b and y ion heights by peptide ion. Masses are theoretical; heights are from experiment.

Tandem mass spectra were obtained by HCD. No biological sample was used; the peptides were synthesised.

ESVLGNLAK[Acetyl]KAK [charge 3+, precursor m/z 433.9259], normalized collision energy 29
147.113,70 "y1"
217.082,30 "b2"
218.150,50 "y2"
294.197,20 "y5++"
346.245,60 "y3"
350.739,110 "y6++"
407.761,130 "y7++"
436.272,1000 "y8++"
492.814,840 "y9++"
516.350,180 "y4"
542.348,90 "y10++"
585.864,40 "y11++"
587.388,390 "y5"
700.472,150 "y6"
814.515,40 "y7"
871.536,150 "y8"
984.620,20 "y9"

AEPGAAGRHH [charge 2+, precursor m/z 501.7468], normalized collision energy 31
156.077,100 "y1"
201.087,50 "b2"
324.670,20 "y6++"
353.181,40 "y7++"
401.707,1000 "y8++"
466.228,10 "y9++"
506.258,30 "y4"
577.295,40 "y5"
648.332,40 "y6"
705.354,70 "y7"
802.407,120 "y8"
847.417,20 "b9"

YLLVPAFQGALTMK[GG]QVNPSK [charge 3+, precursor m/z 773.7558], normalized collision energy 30
147.113,20 "y1"
234.145,20 "y2"
277.155,790 "b2"
331.198,260 "y3"
390.239,500 "b3"
445.241,150 "y4"
489.307,60 "b4"
523.277,10 "y8++"
544.309,60 "y5"
573.800,10 "y9++"
672.367,60 "y6"
694.372,10 "y12++"
758.401,40 "y13++"
831.935,90 "y14++"
867.454,40 "y15++"
914.505,90 "y7"
915.980,1000 "y16++"
965.514,130 "y17++"
1022.056,20 "y18++"
1045.546,80 "y8"
1146.594,150 "y9"
1259.678,90 "y10"
1330.715,40 "y11"
1387.736,140 "y12"
1515.795,30 "y13"

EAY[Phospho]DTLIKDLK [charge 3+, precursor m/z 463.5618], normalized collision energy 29
147.113,390 "y1"
260.197,1000 "y2"
375.224,210 "y3"
415.771,100 "y7++"
473.284,110 "y8++"
503.319,430 "y4"
594.799,250 "y9++"
616.403,390 "y5"
630.318,110 "y10++"
729.487,80 "y6"

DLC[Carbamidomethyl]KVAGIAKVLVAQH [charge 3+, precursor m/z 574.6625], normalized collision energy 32
156.077,1000 "y1"
229.118,130 "b2"
284.135,80 "y2"
355.172,240 "y3"
389.149,150 "b3"
397.748,120 "y7++"
433.266,60 "y8++"
454.241,260 "y4"
517.244,40 "b4"
518.319,40 "y10++"
528.797,20 "b10++"
553.838,110 "y11++"
567.325,460 "y5"
578.331,180 "b11++"
603.372,180 "y12++"
616.312,100 "b5"
634.873,60 "b12++"
666.393,330 "y6"
667.419,260 "y13++"
684.408,20 "b13++"
687.349,110 "b6"
719.926,20 "b14++"
744.371,110 "b7"
747.435,170 "y14++"
783.955,60 "b15++"
794.488,100 "y7"
857.455,160 "b8"
865.525,70 "y8"
928.492,170 "b9"
1035.631,30 "y10"
1056.587,30 "b10"
1106.668,30 "y11"

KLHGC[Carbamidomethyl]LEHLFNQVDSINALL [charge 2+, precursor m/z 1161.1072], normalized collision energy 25
379.245,62 "b3"
838.424,62 "b7"
846.420,125 "b14++"
889.936,125 "b15++"
946.478,250 "b16++"
975.483,62 "b8"
1003.499,312 "b17++"
1039.018,688 "b18++"
1086.579,62 "y10"
1088.567,62 "b9"
1095.560,1000 "b19++"

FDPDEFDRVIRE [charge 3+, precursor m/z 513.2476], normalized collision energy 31
148.060,20 "y1"
263.103,100 "b2"
336.711,40 "y5++"
467.759,40 "y7++"
532.280,160 "y8++"
589.794,190 "y9++"
604.225,10 "b5"
638.320,1000 "y10++"
672.415,10 "y5"
695.841,80 "b11++"

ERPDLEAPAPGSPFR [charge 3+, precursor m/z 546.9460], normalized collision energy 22
330.677,1000 "y6++"
366.195,20 "y7++"
370.682,100 "b6++"
406.201,300 "b7++"
414.722,710 "y8++"
419.240,20 "y3"
450.240,130 "y9++"
454.727,360 "b8++"
490.246,190 "b9++"
498.231,20 "b4"
506.272,30 "y4"
538.772,10 "b10++"
563.294,80 "y5"
611.315,40 "b5"
660.346,980 "y6"
731.383,100 "y7"
740.357,270 "b6"
811.394,780 "b7"
828.436,280 "y8"
899.473,20 "y9"
979.484,270 "b9"

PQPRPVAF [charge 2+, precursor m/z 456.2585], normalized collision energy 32
166.086,90 "y1"
226.119,230 "b2"
237.123,20 "y2"
373.719,10 "b7++"
433.245,50 "y4"
589.346,20 "y5"
675.394,20 "b6"
686.398,1000 "y6"
746.431,40 "b7"
814.457,110 "y7"

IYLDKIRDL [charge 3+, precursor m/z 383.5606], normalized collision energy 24
277.155,60 "b2"
322.708,50 "y5++"
380.222,110 "y6++"
403.230,40 "y3"
436.764,410 "y7++"
509.290,30 "b8++"
516.314,70 "y4"
518.295,1000 "y8++"
644.409,50 "y5"
759.436,130 "y6"
872.520,10 "y7"